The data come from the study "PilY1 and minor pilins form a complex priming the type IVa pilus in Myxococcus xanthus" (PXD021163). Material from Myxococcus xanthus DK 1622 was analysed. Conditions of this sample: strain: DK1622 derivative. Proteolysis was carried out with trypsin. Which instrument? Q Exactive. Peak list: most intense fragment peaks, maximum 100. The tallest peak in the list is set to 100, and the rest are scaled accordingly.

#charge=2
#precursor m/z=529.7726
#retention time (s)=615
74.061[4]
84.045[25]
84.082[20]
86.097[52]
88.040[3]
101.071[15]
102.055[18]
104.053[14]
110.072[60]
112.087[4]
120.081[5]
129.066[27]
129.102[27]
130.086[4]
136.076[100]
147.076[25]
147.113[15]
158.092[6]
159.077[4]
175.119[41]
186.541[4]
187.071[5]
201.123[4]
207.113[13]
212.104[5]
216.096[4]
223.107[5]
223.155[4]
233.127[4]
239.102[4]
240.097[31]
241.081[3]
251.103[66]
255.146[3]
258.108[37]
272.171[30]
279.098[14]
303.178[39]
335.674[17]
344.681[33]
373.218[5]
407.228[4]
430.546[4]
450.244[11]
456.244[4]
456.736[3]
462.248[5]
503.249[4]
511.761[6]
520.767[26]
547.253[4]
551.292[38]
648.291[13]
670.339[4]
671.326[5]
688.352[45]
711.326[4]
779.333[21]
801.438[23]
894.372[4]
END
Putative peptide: EQIHTFQR
Certainty: 99%
Modifications: none
Error: +0.1 ppm
Share of listed intensity explained: 54%
Backbone bonds with an ion: 6 of 7
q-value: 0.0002
Species: Myxococcus xanthus
Measured neutral mass: 1057.531 Da
Residues the ladder does not order: E1-Q2
Annotated peaks:
- 175.119: y1
- 303.178: y2
- 450.244: y3
- 551.292: y4
- 688.352: y5
- 344.681: y5^2
- 801.438: y6
- 258.108: b2
- 158.092: y1-17
- 670.339: y5-18
- 671.326: y5-17
- 335.674: y5-18^2
- 456.244: y7-18^2
- 456.736: y7-17^2
- 240.097: b2-18
- 241.081: b2-17
- 102.055: a1
- 520.767: precursor-18^2
- 74.061: immonium T
- 84.045: immonium E-18
- 86.097: immonium L/I
- 101.071: immonium Q
- 110.072: immonium H
- 112.087: immonium R-17
- 120.081: immonium F